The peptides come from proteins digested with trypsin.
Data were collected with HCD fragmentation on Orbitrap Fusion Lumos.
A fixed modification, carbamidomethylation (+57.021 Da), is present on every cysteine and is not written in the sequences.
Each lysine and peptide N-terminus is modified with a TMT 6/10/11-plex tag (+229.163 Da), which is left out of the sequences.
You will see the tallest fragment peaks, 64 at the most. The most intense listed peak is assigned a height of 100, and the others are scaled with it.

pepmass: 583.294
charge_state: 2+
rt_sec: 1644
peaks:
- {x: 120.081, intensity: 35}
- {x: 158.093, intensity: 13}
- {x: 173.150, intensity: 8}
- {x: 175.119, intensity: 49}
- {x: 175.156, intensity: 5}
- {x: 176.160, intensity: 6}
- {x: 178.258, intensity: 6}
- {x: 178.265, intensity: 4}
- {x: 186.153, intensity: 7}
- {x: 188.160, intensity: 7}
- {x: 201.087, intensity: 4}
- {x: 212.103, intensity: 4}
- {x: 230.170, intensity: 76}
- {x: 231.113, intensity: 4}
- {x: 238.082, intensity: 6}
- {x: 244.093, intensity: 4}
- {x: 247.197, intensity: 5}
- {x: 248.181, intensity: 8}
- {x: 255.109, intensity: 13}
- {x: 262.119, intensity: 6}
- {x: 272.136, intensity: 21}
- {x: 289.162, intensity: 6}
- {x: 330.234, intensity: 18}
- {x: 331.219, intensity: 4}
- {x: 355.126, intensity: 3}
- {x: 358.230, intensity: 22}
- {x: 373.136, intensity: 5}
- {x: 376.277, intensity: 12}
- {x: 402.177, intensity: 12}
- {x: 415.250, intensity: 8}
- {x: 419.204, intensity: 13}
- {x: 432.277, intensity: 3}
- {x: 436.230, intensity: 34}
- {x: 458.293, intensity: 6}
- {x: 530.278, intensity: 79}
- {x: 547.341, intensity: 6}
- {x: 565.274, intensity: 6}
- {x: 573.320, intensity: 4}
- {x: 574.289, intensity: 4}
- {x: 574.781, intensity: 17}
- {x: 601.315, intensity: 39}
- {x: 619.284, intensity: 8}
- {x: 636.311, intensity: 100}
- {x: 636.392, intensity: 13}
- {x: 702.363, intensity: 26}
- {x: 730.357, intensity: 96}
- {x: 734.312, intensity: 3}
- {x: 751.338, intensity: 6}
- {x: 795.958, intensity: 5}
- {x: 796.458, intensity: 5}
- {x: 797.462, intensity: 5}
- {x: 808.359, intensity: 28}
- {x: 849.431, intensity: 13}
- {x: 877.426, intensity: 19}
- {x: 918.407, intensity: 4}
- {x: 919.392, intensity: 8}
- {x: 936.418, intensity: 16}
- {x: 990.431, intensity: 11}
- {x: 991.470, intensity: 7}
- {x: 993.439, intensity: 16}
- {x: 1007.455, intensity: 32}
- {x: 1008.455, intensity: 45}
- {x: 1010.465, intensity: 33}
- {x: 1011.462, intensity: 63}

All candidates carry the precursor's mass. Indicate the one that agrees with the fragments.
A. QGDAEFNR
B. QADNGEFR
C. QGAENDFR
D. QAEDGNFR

Best fit: A
Counting the matched b and y ions gives 14 for A, 4 for B, 6 for C and 6 for D.

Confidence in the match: 99%
Labelled peaks: F immonium at 120.081, y1-17 at 158.093, y1 at 175.119, internal AE at 201.087, intact tag at 230.170, internal GDA at 244.093, internal FN at 262.119, y2-17 at 272.136, y2 at 289.162, a1 at 330.234, b1 at 358.230, internal GDAE at 373.136, b2 at 415.250, y3-17 at 419.204, y3 at 436.230, b3 at 530.278, y4 at 565.274, a4 at 573.320, precursor-18(2+) at 574.289, precursor-17(2+) at 574.781, b4 at 601.315, y5-17 at 619.284, y5 at 636.311, a5 at 702.363, b5 at 730.357, y6-17 at 734.312, y6 at 751.338, y7 at 808.359, a6 at 849.431, b6 at 877.426, b7 at 991.470